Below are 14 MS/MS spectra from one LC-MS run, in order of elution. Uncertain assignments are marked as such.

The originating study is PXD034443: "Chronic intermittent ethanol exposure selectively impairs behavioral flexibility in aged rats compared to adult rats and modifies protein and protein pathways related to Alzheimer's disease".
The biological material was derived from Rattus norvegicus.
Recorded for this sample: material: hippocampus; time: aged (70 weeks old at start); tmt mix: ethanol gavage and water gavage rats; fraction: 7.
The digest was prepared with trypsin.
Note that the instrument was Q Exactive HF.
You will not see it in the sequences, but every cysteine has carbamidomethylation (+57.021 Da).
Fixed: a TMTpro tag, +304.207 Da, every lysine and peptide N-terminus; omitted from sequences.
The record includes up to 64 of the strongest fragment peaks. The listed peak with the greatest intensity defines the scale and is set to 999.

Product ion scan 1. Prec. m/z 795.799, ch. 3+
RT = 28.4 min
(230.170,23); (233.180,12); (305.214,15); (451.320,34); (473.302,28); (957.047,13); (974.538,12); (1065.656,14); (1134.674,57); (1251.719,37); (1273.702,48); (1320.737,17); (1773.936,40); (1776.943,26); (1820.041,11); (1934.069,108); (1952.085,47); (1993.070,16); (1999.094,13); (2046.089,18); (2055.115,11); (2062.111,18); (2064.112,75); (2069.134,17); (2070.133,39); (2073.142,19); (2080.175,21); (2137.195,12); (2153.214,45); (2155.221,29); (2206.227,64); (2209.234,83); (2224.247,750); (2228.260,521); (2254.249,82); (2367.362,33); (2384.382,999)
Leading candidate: unidentified

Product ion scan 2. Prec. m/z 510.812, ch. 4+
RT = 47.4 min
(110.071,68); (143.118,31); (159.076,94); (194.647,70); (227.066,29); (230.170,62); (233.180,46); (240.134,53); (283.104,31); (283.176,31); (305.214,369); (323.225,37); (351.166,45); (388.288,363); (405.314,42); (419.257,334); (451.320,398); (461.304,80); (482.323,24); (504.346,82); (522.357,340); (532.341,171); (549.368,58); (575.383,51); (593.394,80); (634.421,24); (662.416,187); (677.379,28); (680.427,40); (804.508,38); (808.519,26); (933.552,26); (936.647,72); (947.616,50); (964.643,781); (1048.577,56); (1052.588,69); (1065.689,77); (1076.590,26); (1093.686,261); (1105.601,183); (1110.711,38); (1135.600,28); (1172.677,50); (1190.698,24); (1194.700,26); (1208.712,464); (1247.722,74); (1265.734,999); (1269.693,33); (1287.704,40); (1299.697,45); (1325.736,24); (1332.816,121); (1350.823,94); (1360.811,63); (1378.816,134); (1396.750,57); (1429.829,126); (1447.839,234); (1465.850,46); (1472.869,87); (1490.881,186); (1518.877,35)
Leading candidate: NLKEDGIS[Dehydrated]AAK
Probability: 65%
Competing matches: NLKED[Dehydrated]GISAAK (20%)
Peak assignments for the first candidate:
ion	m/z
internal GIS[Dehydrated]	240.134
intact tag	305.214
b1	419.257
y1	451.320
a2	504.346
y2	522.357
b2	532.341
y3-H2O	575.383
y3	593.394
y4	662.416
internal KED	677.379
a3	936.647
b3-NH3	947.616
b3	964.643
a4	1065.689
y8	1076.590
b4	1093.686
b5-H2O	1190.698
b5	1208.712
b6-H2O	1247.722
b6	1265.734
a7	1350.823
b7-H2O	1360.811
b7	1378.816
b8-H2O	1429.829
b8	1447.839
y9-H2O	1490.881
b9	1518.877

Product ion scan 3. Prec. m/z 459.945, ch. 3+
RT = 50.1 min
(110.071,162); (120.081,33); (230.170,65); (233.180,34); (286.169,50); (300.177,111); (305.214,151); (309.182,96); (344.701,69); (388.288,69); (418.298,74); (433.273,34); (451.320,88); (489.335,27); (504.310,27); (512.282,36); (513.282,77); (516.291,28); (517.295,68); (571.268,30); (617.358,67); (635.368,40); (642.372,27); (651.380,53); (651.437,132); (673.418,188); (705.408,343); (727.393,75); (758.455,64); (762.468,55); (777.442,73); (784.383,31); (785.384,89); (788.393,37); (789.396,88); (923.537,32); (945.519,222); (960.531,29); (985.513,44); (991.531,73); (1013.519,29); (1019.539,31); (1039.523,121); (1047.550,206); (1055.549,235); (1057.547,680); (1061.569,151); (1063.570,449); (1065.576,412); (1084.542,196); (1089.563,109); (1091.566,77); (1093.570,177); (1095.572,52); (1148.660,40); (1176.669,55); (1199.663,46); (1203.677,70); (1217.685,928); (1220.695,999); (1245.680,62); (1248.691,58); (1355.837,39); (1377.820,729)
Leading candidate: LATDVTK with a sodium ion in place of a proton (+21.982 Da); the site is not settled
Probability: 30%
Competing matches: -
Peak assignments:
ion	m/z
intact tag	305.214
b1	418.298
y1	451.320
b2	489.335
y3	651.437
b4	727.393
y6	960.531
precursor	1377.820

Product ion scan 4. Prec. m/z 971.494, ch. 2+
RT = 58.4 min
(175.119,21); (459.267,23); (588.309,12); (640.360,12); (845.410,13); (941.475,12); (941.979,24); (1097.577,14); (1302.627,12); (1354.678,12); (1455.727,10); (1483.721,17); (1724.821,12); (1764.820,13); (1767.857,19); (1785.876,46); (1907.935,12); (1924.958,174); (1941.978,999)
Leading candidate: AIEQSIEQEEGLNR, carrying a sodium ion in place of a proton (+21.982 Da) at an undetermined site
Probability: 40%
Competing matches: -
Peak assignments:
ion	m/z
y1	175.119
y4	459.267
y5	588.309
b3	640.360
y7	845.410
b7	1097.577
y11	1302.627
b9	1354.678
a10	1455.727
b10	1483.721
b13	1767.857
precursor	1941.978

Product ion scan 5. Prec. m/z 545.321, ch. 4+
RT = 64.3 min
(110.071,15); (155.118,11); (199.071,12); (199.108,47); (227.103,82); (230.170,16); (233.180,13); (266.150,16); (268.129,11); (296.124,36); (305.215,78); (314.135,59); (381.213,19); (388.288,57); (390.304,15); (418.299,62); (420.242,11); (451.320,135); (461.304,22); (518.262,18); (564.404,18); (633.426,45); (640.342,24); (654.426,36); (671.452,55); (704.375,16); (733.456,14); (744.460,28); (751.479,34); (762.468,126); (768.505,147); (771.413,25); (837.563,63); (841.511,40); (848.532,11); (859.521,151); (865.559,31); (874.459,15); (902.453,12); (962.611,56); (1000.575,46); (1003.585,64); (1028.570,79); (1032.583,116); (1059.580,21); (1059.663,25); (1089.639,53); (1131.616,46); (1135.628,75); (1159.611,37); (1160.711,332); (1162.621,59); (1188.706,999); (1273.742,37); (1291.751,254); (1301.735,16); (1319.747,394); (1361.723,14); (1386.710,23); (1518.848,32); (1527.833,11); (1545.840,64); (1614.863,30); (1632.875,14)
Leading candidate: LPRPPPPEMPES[Dehydrated]LK
Probability: 85%
Competing matches: -
Peak assignments:
ion	m/z
internal ES[Dehydrated]	199.071
internal PE-CO	199.108
internal PE	227.103
internal PES[Dehydrated]	296.124
intact tag	305.215
a1	390.304
b1	418.299
y1	451.320
internal PPPPE	518.262
y2	564.404
y3	633.426
b3-NH3	654.426
b3	671.452
y4-H2O	744.460
b4-NH3	751.479
y4	762.468
b4	768.505
a5	837.563
y5-H2O	841.511
b5-NH3	848.532
y5	859.521
b5	865.559
b6	962.611
b7	1059.663
precursor²⁺	1089.639
a8	1160.711
b8	1188.706
a9	1291.751
b9-H2O	1301.735
b9	1319.747
b11-H2O	1527.833
b11	1545.840
b12	1614.863

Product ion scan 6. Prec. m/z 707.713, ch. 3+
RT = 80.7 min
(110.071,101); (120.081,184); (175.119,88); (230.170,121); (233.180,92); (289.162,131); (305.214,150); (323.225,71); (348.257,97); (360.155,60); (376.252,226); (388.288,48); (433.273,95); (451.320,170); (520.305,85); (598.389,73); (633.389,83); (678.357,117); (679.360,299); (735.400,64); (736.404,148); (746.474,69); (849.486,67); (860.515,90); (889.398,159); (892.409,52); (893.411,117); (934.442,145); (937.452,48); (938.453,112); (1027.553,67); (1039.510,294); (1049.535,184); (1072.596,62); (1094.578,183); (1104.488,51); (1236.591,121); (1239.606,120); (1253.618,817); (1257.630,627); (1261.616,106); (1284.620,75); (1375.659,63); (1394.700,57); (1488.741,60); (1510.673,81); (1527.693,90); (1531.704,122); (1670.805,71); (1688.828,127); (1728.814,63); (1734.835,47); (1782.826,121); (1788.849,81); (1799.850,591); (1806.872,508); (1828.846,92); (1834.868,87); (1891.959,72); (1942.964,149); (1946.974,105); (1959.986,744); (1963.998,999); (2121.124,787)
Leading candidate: QSIINPDWNFEK with a sodium ion in place of a proton (+21.982 Da); the site is not settled
Probability: 40%
Competing matches: -
Peak assignments:
ion	m/z
imm. F	120.081
intact tag	305.214
b1	433.273
y1	451.320
b2	520.305
b3	633.389
b4	746.474
b5	860.515
y5	1027.553
b7	1094.578
y7	1261.616
y8	1375.659
b9	1394.700
y9	1488.741
b11	1670.805
precursor	2121.124

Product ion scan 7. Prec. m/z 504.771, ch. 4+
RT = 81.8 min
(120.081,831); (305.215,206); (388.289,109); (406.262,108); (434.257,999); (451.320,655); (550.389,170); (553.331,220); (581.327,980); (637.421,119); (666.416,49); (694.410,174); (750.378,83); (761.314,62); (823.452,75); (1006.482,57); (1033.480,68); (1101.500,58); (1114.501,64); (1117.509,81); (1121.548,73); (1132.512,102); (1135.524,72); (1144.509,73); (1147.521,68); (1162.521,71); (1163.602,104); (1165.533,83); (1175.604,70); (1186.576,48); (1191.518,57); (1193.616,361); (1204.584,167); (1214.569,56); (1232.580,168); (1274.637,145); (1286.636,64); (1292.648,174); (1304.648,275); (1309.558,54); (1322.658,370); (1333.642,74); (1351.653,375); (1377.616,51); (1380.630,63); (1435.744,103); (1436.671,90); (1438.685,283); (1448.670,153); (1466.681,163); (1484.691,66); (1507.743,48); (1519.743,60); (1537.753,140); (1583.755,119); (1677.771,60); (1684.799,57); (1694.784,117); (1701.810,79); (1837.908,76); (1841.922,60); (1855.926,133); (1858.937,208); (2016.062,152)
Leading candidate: no reliable match

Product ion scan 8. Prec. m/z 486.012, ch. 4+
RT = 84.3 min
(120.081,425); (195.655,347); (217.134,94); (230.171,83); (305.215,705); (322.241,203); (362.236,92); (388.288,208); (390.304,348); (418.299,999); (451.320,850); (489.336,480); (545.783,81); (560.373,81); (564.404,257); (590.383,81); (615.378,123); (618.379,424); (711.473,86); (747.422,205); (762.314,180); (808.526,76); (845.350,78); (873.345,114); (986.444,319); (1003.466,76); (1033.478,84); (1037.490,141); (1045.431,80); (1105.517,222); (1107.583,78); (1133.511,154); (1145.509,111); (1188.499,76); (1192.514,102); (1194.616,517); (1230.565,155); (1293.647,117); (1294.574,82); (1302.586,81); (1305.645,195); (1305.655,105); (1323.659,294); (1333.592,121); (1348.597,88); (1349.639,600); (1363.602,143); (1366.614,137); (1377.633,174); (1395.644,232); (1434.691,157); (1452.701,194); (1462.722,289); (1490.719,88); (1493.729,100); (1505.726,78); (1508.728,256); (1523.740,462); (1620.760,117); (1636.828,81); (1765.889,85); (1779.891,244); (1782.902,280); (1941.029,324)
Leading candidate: none found

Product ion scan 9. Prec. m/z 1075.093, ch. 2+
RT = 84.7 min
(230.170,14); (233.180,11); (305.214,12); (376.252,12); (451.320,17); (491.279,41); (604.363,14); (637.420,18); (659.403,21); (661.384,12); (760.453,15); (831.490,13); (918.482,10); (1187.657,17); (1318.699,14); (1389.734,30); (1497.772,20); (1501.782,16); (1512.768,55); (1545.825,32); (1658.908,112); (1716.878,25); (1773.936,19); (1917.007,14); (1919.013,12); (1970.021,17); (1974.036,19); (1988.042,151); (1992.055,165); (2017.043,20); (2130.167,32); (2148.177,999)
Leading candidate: ADIGVAMGIVGSDVSK and a sodium ion in place of a proton (+21.982 Da), position not fixed by the fragments
Probability: 90%
Competing matches: -
Peak assignments:
ion	m/z
intact tag	305.214
b1	376.252
y1	451.320
b2	491.279
b3	604.363
y3	637.420
b4	661.384
b5	760.453
b6	831.490
y6	918.482
y9	1187.657
y10	1318.699
y11	1389.734
b13	1512.768
y13	1545.825
y14	1658.908
y15	1773.936

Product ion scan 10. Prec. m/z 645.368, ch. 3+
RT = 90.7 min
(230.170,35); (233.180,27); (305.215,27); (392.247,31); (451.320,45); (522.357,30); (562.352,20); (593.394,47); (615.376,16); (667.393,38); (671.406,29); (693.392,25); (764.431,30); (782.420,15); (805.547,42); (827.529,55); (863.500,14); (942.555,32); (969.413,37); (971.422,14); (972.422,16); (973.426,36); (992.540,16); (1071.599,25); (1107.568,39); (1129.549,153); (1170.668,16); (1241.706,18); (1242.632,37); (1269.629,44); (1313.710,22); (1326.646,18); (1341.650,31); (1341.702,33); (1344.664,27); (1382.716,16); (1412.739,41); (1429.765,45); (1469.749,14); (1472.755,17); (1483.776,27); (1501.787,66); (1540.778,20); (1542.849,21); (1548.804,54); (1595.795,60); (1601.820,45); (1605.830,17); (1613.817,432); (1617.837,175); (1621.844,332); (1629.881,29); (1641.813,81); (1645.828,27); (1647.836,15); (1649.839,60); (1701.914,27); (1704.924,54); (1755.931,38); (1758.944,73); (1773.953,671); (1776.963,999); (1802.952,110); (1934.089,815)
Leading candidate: SLGMAVEDLVAAK and a sodium ion in place of a proton (+21.982 Da), position not fixed by the fragments
Probability: 40%
Competing matches: -
Peak assignments:
ion	m/z
intact tag	305.215
b1	392.247
y1	451.320
y2	522.357
b3	562.352
y3	593.394
b4	693.392
b5	764.431
y5	805.547
b6	863.500
y6	942.555
b7	992.540
y7	1071.599
b8	1129.549
y8	1170.668
y9	1241.706
b9	1242.632
a10	1313.710
b10	1341.702
b11	1412.739
y11	1429.765
b12	1483.776
y12	1542.849
precursor	1934.089

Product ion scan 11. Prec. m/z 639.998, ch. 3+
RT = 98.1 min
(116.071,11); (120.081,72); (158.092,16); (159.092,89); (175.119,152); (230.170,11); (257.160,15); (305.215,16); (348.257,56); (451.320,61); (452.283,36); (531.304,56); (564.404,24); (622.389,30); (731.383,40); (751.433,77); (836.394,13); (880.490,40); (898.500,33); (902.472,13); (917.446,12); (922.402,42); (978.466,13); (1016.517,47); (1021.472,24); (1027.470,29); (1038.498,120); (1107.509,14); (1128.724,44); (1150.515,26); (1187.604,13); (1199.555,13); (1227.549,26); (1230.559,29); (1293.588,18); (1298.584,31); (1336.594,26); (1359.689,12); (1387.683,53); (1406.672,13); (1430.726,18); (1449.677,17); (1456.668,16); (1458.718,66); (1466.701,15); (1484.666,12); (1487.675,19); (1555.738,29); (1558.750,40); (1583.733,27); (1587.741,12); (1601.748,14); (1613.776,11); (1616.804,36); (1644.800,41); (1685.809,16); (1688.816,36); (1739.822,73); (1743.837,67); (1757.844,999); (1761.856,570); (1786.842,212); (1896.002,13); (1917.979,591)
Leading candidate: FLWEVGEAEAWVR + a sodium ion in place of a proton (+21.982 Da) (site open)
Probability: 90%
Competing matches: -
Peak assignments:
ion	m/z
imm. F	120.081
y1-NH3	158.092
imm. W	159.092
y1	175.119
y2-NH3	257.160
intact tag	305.215
b1	452.283
y4	531.304
y6	731.383
b4	902.472
y8	917.446
y9	1016.517
y10-NH3	1150.515
b7	1187.604
y11-NH3	1336.594
a9	1359.689
b9	1387.683
a10	1430.726
y12-NH3	1449.677
b10	1458.718
y12	1466.701
a11	1616.804
b11	1644.800
precursor	1917.979

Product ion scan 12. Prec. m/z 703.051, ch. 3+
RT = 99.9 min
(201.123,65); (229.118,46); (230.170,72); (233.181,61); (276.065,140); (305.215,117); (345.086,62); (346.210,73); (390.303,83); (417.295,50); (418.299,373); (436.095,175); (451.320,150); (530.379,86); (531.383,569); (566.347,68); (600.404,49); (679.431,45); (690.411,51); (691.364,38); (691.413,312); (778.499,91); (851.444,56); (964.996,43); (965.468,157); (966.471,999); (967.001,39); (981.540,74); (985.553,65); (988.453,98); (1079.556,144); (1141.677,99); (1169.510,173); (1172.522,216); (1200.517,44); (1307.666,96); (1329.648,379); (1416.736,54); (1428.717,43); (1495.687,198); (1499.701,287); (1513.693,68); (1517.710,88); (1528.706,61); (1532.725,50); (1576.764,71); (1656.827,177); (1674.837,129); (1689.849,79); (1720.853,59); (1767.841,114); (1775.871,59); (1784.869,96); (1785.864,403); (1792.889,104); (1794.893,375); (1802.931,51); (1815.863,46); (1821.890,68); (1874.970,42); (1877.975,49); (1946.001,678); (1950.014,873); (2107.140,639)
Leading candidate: LICCDILDVLDK plus a sodium ion in place of a proton (+21.982 Da), site not determined
Probability: 90%
Competing matches: -
Peak assignments:
ion	m/z
intact tag	305.215
a1	390.303
b1	418.299
internal CCD	436.095
y1	451.320
b2	531.383
y2	566.347
y3	679.431
b3	691.413
y4	778.499
b4	851.444
b5	966.471
b6	1079.556
y7	1141.677
b8	1329.648
y9	1416.736
b9	1428.717
y10	1576.764
b11	1656.827
y11	1689.849
precursor	2107.140

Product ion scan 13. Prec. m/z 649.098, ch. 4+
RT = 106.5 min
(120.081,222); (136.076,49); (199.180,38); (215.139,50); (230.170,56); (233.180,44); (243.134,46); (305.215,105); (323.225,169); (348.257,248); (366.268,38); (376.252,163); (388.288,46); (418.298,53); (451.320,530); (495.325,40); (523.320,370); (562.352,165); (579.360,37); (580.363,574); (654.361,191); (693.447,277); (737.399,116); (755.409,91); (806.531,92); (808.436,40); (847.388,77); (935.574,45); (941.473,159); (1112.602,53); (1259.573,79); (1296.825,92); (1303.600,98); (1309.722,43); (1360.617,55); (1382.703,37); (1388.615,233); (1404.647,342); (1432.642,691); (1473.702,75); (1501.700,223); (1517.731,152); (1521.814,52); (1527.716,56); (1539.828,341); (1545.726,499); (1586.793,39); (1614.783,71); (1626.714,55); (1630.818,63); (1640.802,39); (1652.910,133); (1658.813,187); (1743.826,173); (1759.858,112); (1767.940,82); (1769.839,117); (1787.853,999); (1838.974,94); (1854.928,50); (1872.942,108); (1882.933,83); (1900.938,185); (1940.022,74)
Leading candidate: AFMTADLPNELIELLEK plus a calcium ion in place of two protons (+37.947 Da), site not determined
Probability: 90%
Competing matches: -
Peak assignments:
ion	m/z
imm. F	120.081
internal IE-CO	215.139
internal IE	243.134
intact tag	305.215
a1	348.257
b1	376.252
y1	451.320
a2	495.325
b2	523.320
y2-H2O	562.352
y2	580.363
b3	654.361
y3	693.447
b4-H2O	737.399
b4	755.409
y4	806.531
b5-H2O	808.436
y5	935.574
b6	941.473
a10	1404.647
b10	1432.642
a11	1517.731
y10-H2O	1521.814
b11-H2O	1527.716
y10	1539.828
b11	1545.726
a12	1630.818
b12-H2O	1640.802
y11	1652.910
b12	1658.813
a13	1759.858
y12	1767.940
b13-H2O	1769.839
b13	1787.853
y13	1838.974
a14	1872.942
b14-H2O	1882.933
b14	1900.938
y14	1940.022

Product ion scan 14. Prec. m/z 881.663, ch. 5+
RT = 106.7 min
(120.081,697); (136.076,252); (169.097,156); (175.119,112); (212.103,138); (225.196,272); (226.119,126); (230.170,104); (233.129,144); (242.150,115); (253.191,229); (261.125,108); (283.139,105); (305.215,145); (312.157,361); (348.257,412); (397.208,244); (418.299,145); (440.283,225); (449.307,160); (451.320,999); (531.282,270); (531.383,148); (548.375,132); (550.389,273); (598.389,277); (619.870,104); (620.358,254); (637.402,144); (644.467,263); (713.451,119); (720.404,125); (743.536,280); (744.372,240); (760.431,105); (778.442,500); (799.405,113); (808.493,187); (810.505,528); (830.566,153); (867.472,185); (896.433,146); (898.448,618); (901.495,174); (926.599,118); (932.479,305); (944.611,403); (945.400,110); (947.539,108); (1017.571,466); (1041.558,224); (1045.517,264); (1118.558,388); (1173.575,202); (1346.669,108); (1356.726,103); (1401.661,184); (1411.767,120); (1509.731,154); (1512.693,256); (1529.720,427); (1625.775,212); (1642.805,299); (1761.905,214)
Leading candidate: SLDYDFQNNQLLVGIIQAAELPALDMGGTSDPYVK
Probability: 90%
Competing matches: -
Peak assignments:
ion	m/z
imm. F	120.081
imm. Y	136.076
intact tag	305.215
internal PALD	397.208
y1	451.320
y2	550.389
b3	620.358
y3	713.451
y4	810.505
b5	898.448
b6	1045.517
b7	1173.575
b9	1401.661
b10-NH3	1512.693
b10	1529.720
b11-NH3	1625.775
b11	1642.805